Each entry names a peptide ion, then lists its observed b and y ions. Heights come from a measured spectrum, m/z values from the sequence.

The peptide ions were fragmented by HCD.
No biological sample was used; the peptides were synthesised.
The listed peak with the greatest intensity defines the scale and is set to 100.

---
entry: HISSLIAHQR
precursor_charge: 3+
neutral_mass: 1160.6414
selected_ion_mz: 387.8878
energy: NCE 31
mz: [175.119,220.622,251.150,256.140,303.178,312.682,338.182,369.224,412.741,425.214,440.236,456.257,511.274,512.799,538.298,624.358,651.382,722.420,737.442,824.474,911.506]
intensity: [21,23,33,13,21,6,6,4,3,24,49,10,100,3,31,31,7,1,5,6,6]
label: ["y(1)+","y(3)++","b(2)+","y(4)++","y(2)+","y(5)++","b(3)+","y(6)++","y(7)++","b(4)+","y(3)+","y(8)++","y(4)+","y(9)++","b(5)+","y(5)+","b(6)+","b(7)+","y(6)+","y(7)+","y(8)+"]

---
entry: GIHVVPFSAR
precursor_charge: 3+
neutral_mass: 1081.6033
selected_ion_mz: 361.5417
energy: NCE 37
mz: [175.119,246.156,308.172,333.188,407.240,480.257,506.309,577.309]
intensity: [67,13,100,93,56,51,17,18]
label: ["y(1)+","y(2)+","b(3)+","y(3)+","b(4)+","y(4)+","b(5)+","y(5)+"]

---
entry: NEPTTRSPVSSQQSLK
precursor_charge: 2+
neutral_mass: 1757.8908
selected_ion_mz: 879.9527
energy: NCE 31
mz: [147.113,244.093,260.197,347.229,475.287,603.346,642.813,690.378,699.342,706.842,750.358,758.410,777.410,786.374,806.900,822.931,973.531,982.495,1060.563,1069.527,1156.559,1284.618,1412.676,1499.708,1515.812,1612.792]
intensity: [10,13,9,14,8,2,2,6,8,8,10,100,14,5,6,5,9,17,3,7,6,11,9,6,6,3]
label: ["y(1)+","b(2)+","y(2)+","y(3)+","y(4)+","y(5)+","b(12)++","y(6)+","b(6)+","b(13)++","b(14)++","y(14)++","y(7)+","b(7)+","b(15)++","y(15)++","y(9)+","b(9)+","y(10)+","b(10)+","b(11)+","b(12)+","b(13)+","b(14)+","y(14)+","b(15)+"]

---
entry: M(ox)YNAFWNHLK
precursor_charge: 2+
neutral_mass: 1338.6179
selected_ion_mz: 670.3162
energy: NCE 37
mz: [147.113,260.197,311.106,397.256,422.727,425.149,496.186,511.299,697.378,844.446,915.484,943.377,1029.526,1192.590]
intensity: [33,43,100,83,4,70,31,70,72,71,47,4,54,11]
label: ["y(1)+","y(2)+","b(2)+","y(3)+","y(6)++","b(3)+","b(4)+","y(4)+","y(5)+","y(6)+","y(7)+","b(7)+","y(8)+","y(9)+"]

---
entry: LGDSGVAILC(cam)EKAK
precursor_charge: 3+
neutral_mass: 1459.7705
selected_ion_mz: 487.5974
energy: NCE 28
mz: [147.113,171.113,218.150,286.140,318.163,374.705,430.193,431.247,466.765,475.287,516.299,529.262,544.810,588.326,600.299,635.318,645.840,674.350,713.383,748.402,861.486,932.523]
intensity: [10,14,4,5,2,6,3,9,7,4,3,7,12,24,12,21,31,100,4,25,12,23]
label: ["y(1)+","b(2)+","y(2)+","b(3)+","y(5)++","y(6)++","b(5)+","y(7)++","y(8)++","y(4)+","y(9)++","b(6)+","y(10)++","y(11)++","b(7)+","y(5)+","y(12)++","y(13)++","b(8)+","y(6)+","y(7)+","y(8)+"]

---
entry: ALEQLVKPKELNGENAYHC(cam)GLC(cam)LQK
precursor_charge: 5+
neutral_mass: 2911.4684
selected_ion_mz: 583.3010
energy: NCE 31
mz: [147.113,185.128,275.171,314.171,388.255,442.230,508.244,548.286,555.314,589.776,625.294,682.316,711.007,718.392,732.369,746.837,751.376,753.705,775.348,786.728,832.369,867.109,878.422,888.911,953.433,1015.481,1017.480,1066.007,1178.545,1179.588]
intensity: [57,100,24,5,16,9,61,30,20,25,33,91,50,49,12,11,14,44,48,33,38,24,54,16,18,19,10,30,7,10]
label: ["y(1)+","b(2)+","y(2)+","b(3)+","y(3)+","b(4)+","y(8)++","y(4)+","b(5)+","y(9)++","y(10)++","y(11)++","y(18)+++","y(6)+","b(19)+++","y(12)++","b(20)+++","y(19)+++","y(13)++","y(20)+++","y(14)++","y(22)+++","y(7)+","y(15)++","y(16)++","y(8)+","y(17)++","y(18)++","y(9)+","y(20)++"]

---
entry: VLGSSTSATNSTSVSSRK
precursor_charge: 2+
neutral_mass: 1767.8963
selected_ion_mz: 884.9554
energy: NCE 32
mz: [213.160,477.278,706.852,750.368,778.879,835.421,851.458,965.501,1066.549,1137.586,1224.618,1412.698,1556.751]
intensity: [18,62,17,17,100,70,29,25,95,79,68,30,32]
label: ["b(2)+","y(4)+","y(14)++","y(15)++","y(16)++","y(17)++","y(8)+","y(9)+","y(10)+","y(11)+","y(12)+","y(14)+","y(16)+"]

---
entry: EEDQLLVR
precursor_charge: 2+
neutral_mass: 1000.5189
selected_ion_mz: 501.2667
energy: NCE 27
mz: [175.119,259.092,274.187,314.711,372.224,387.271,436.745,500.355,502.178,615.262,628.414,728.346,743.441,827.415,872.484]
intensity: [43,11,71,2,4,100,1,66,2,2,20,1,50,1,4]
label: ["y(1)+","b(2)+","y(2)+","y(5)++","y(6)++","y(3)+","y(7)++","y(4)+","b(4)+","b(5)+","y(5)+","b(6)+","y(6)+","b(7)+","y(7)+"]

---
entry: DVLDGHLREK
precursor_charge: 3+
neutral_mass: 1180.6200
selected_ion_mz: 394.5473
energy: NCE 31
mz: [147.113,215.103,276.155,341.703,370.214,427.728,432.257,484.270,545.341,682.399,739.421,854.448]
intensity: [14,20,4,34,91,71,16,100,46,10,33,29]
label: ["y(1)+","b(2)+","y(2)+","y(5)++","y(6)++","y(7)++","y(3)+","y(8)++","y(4)+","y(5)+","y(6)+","y(7)+"]

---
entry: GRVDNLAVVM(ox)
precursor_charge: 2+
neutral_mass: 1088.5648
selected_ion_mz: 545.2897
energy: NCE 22
mz: [166.053,214.130,265.122,313.198,328.180,363.698,364.190,413.233,428.225,435.227,462.767,542.268,548.311,655.352,662.354,726.389,825.458,876.450,924.526]
intensity: [76,1,100,1,1,8,17,21,1,5,12,2,1,7,1,28,90,1,49]
label: ["y(1)+","b(2)+","y(2)+","b(3)+","b(6)++","b(7)++","y(3)+","b(8)++","b(4)+","y(4)+","b(9)++","b(5)+","y(5)+","b(6)+","y(6)+","b(7)+","b(8)+","y(8)+","b(9)+"]

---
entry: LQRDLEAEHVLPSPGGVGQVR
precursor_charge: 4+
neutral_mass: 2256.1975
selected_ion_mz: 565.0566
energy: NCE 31
mz: [175.119,201.627,230.137,242.150,274.187,279.672,308.182,385.219,397.875,398.251,402.246,428.735,435.570,459.267,467.921,477.262,478.246,496.932,513.278,546.775,548.290,558.336,567.297,582.316,596.309,615.357,626.362,652.852,672.379,701.378,744.894,755.405,769.432,793.420,821.931,826.442,850.442,856.464,899.976,928.487,955.484,1092.543,1191.612,1304.696]
intensity: [8,1,1,1,4,3,1,52,1,1,6,1,2,100,1,1,1,1,2,73,2,11,1,12,76,30,2,76,69,3,31,3,13,1,4,2,24,2,1,1,14,4,6,9]
label: ["y(1)+","y(3)++","y(4)++","b(2)+","y(2)+","y(5)++","y(6)++","y(8)++","b(10)+++","b(3)+","y(3)+","y(9)++","b(11)+++","y(4)+","b(12)+++","y(10)++","b(8)++","b(13)+++","b(4)+","b(9)++","b(15)+++","y(5)+","b(16)+++","y(17)+++","b(10)++","y(6)+","b(5)+","b(11)++","y(7)+","b(12)++","b(13)++","b(6)+","y(8)+","b(14)++","b(15)++","b(7)+","b(16)++","y(9)+","b(17)++","b(18)++","b(8)+","b(9)+","b(10)+","b(11)+"]

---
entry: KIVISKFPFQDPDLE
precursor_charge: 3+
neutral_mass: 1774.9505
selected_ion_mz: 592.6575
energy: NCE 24
mz: [148.060,242.186,261.145,341.255,408.771,454.339,457.297,473.224,530.831,541.371,588.251,594.861,652.374,669.466,700.900,758.414,814.956,816.534,1188.714,1303.741]
intensity: [66,2,19,3,1,6,1,2,2,2,2,6,24,1,1,100,63,1,1,1]
label: ["y(1)+","b(2)+","y(2)+","b(3)+","b(7)++","b(4)+","b(8)++","y(4)+","b(9)++","b(5)+","y(5)+","b(10)++","b(11)++","b(6)+","b(12)++","b(13)++","b(14)++","b(7)+","b(10)+","b(11)+"]

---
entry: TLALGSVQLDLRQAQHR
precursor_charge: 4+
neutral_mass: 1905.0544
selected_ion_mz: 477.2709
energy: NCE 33
mz: [175.119,215.139,286.176,312.178,398.220,454.762,511.274,512.276,543.314,568.818,632.847,639.332,682.381,725.897,754.408,810.950]
intensity: [28,31,12,3,3,74,5,23,3,45,56,6,11,13,100,4]
label: ["y(1)+","b(2)+","b(3)+","y(2)+","y(6)++","y(7)++","y(4)+","y(8)++","b(6)+","y(9)++","y(10)++","y(5)+","y(11)++","y(12)++","y(13)++","y(14)++"]

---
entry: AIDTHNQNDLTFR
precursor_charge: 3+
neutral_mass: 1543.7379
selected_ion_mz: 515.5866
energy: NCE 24
mz: [175.119,185.128,212.121,268.663,300.155,322.187,383.198,390.685,423.235,447.707,504.249,505.220,536.319,538.262,561.762,572.778,612.286,623.302,651.346,680.816,685.820,737.358,765.389,780.363,893.448,1007.490,1009.433,1122.517]
intensity: [2,13,1,1,1,2,1,1,13,1,1,5,9,1,1,8,1,11,6,100,1,7,4,2,1,3,2,1]
label: ["y(1)+","b(2)+","y(3)++","y(4)++","b(3)+","y(2)+","y(6)++","b(7)++","y(3)+","b(8)++","y(8)++","b(9)++","y(4)+","b(5)+","b(10)++","y(9)++","b(11)++","y(10)++","y(5)+","y(11)++","b(12)++","y(12)++","y(6)+","b(7)+","y(7)+","y(8)+","b(9)+","b(10)+"]